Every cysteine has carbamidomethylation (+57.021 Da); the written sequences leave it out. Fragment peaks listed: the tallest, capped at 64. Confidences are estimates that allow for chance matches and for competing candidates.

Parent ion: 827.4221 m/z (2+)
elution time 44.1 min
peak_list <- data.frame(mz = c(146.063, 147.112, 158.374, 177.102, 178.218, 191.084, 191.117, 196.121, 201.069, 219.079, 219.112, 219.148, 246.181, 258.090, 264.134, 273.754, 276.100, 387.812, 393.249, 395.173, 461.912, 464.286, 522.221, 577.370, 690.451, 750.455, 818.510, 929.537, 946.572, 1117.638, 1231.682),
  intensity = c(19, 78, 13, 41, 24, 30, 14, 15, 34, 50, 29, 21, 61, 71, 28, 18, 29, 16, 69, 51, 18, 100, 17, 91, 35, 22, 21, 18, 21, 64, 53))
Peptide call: MSGFNGNQQILAFVK
Estimated confidence: very strong
Chemical formula: C74H116N20O21S; Calculated monoisotopic mass: 1652.8345 Da; Error: -2.9 ppm; Backbone bonds with an ion: 12 of 14; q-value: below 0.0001; Protein: Carboxypeptidase-like regulatory domain-containing protein (Fjoh_1476, A5FJW3); Position in protein: 224-238; Protein's organism: Flavobacterium johnsoniae; Precursor neutral mass: 1652.830 Da
Fragment assignments:
y1 147.11
a2 191.08
internal AF-CO 191.12
b2-H2O 201.07
b2 219.08
internal AF 219.11
y2 246.18
b3-H2O 258.09
b3 276.10
y3 393.25
y4 464.29
y5 577.37
y6 690.45
y7 818.51
y8-NH3 929.54
y8 946.57
y10 1117.64
y11 1231.68

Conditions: Sample source (organism): Flavobacterium johnsoniae UW101. Experimental condition: strain: UW101; extract: SDS-PAGE gel bands, trypsin digest. The digest was prepared with trypsin. Acquired on Orbitrap Fusion Lumos.